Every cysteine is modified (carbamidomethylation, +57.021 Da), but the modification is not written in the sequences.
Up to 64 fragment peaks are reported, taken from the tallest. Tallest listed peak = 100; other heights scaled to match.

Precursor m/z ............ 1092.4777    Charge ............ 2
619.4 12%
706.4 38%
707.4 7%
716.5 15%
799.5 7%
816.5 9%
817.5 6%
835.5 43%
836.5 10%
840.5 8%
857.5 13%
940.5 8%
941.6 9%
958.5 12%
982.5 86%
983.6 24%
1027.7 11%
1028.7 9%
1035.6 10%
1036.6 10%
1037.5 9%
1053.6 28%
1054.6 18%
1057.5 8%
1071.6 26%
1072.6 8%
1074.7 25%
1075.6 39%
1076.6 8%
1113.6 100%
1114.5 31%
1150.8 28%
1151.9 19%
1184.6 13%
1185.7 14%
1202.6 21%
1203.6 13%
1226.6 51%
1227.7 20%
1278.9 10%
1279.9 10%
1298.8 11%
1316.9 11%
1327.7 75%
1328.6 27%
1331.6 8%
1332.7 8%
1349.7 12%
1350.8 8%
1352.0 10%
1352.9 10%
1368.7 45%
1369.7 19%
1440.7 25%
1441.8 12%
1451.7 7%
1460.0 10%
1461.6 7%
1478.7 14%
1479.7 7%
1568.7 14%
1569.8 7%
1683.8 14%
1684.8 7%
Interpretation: AEDNADQLTLMFESSNQDR (prob. 99%)
Mass error: -1.3 ppm | Explained intensity: 69% | Backbone bonds with an ion: 10 of 18 | Residues the ladder does not order: A1-A5, S15-R19
Peak identities:
619.4: y5
706.4: y6
707.4: y6 isotope
835.5: y7
836.5: y7 isotope
840.5: b8-NH3
857.5: b8
940.5: b9-H2O
958.5: b9
982.5: y8
983.6: y8 isotope
1053.6: b10-H2O
1071.6: b10
1072.6: b10 isotope
1113.6: y9
1114.5: y9 isotope
1184.6: b11-H2O
1185.7: b11-NH3
1202.6: b11
1203.6: b11 isotope
1226.6: y10
1227.7: y10 isotope
1327.7: y11
1328.6: y11 isotope
1331.6: b12-H2O
1332.7: b12-NH3
1349.7: b12
1350.8: b12 isotope
1440.7: y12
1441.8: y12 isotope
1461.6: b13-NH3
1478.7: b13
1479.7: b13 isotope
1568.7: y13
1569.8: y13 isotope
1683.8: y14
1684.8: y14 isotope

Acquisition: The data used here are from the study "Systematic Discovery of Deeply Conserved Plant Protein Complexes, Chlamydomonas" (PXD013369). This sample is of Chlamydomonas reinhardtii origin. Sample conditions: run type: fraction series; material: whole cells; fraction: 50. The digesting enzyme was trypsin. Which fragmentation method? CID. Expect fragment mass errors of up to 0.5 m/z.